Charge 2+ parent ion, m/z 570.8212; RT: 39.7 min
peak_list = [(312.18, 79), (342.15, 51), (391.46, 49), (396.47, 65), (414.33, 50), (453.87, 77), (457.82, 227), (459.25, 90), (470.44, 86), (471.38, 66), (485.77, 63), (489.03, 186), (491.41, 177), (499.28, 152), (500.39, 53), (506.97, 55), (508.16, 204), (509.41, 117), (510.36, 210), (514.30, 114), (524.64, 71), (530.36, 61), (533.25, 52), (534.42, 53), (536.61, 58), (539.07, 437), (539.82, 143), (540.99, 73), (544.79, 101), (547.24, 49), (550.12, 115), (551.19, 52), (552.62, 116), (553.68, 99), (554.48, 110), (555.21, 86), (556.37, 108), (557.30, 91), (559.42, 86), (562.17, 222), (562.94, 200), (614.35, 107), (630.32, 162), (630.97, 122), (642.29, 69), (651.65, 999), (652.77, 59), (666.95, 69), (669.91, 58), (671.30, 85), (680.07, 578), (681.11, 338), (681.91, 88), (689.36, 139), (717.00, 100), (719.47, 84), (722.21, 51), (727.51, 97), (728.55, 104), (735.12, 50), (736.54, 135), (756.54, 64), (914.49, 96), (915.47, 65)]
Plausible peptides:
#1 LIDQVLM[+15.9949]HR - 0.90
Chemical formula: C49H85N15O14S; Precursor mass error: +13.8 ppm; Matched intensity: 11%; Bonds covered: 6 of 8; Measured neutral mass: 1139.628 Da; Stretches of unproven order: V5-L6, H8-R9
Annotation: 312.18: y2, 459.25: y3, 671.30: y5, 914.49: y7, 457.82: y7 2+, 514.30: y8 2+, 342.15: b3, 470.44: b4, 915.47: y7 isotope

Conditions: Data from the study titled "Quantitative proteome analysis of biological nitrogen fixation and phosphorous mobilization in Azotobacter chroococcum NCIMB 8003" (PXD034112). The digesting enzyme was trypsin. Mass spectrometer: Orbitrap Fusion. Fragmentation method: CID. The fragment scans are low resolution (about ±0.5 m/z).